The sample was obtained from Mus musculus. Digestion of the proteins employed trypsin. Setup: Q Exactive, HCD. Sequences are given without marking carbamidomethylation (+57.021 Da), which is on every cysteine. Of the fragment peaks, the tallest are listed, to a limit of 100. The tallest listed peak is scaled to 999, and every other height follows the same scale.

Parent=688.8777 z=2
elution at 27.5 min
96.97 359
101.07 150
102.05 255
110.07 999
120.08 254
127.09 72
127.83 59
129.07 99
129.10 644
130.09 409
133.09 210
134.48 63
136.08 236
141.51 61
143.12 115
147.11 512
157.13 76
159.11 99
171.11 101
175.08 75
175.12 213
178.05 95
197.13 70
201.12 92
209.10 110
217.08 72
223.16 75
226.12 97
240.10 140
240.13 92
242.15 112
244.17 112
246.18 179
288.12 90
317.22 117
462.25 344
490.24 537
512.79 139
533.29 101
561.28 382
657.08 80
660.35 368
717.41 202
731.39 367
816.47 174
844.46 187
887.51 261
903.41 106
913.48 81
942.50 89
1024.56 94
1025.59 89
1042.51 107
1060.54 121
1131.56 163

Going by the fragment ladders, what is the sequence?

The 2+ precursor ion, m/z 688.8777, has neutral mass 1375.741 Da.

From a start of water plus a proton (19.018), the y ions read from the C-terminal end:
y1 147.11: +128.09 = K
y2 246.18: +99.07 = V
y3 317.22: +71.04 = A
y5 533.29: +216.07 = possibly D + T, or E + S (order not shown)
y7 717.41: +184.12 = possibly A + L/I (order not shown)
y8 816.47: +99.06 = V
y9 887.51: +71.04 = A
y10 1024.56: +137.05 = H
From the last y ion to the whole peptide (MH+): 352.19 = an unresolved gap

b ions read from the N-terminal end; the starting point is a proton (1.007):
b? 240.10: +239.09 = an unresolved gap
b? 490.24: +250.14 = possibly H + L/I (order not shown)
b? 561.28: +71.04 = A
b? 660.35: +99.07 = V
b? 731.39: +71.04 = A
b? 844.46: +113.07 = L/I
b? 1060.54: +216.08 = possibly D + T, or E + S (order not shown)
b? 1131.56: +71.02 = A
Step from the final b ion to the whole peptide (MH+ - H2O): 227.18 = possibly K + V (order not shown)

Between the cleavages of b 240.10 and y 1024.56, by the precursor mass: 113.10 = L/I

These singly charged ions give only part of the sequence: <gap 239.09>LHAVAL<gap 216.08>AVK. Any L could be I.

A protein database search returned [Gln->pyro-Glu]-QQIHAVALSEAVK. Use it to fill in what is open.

239.09 Da is [Gln->pyro-Glu]-QQ, whose residues add up to 239.091.
216.08 Da is SE, whose residues add up to 216.075.
The peptide's calculated mass is 1375.746 Da.

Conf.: firm
Fragment annotation: {"y1": 147.11, "y2": 246.18, "y3": 317.22, "y5": 533.29, "y7": 717.41, "y8": 816.47, "y9": 887.51, "y10": 1024.56, "y10++": 512.79, "b2": 240.10, "b4": 490.24, "b5": 561.28, "b6": 660.35, "b7": 731.39, "b8": 844.46, "b10": 1060.54, "b11": 1131.56, "y1-H2O": 129.10, "y1-NH3": 130.09, "b9-H2O": 913.48, "b10-H2O": 1042.51, "a4": 462.25, "internal AV-CO": 143.12, "internal AV": 171.11, "internal LS": 201.12, "internal HA": 209.10, "internal SE": 217.08, "internal QI": 242.15, "internal SEA": 288.12, "imm Q": 101.07, "imm E": 102.05, "imm H": 110.07}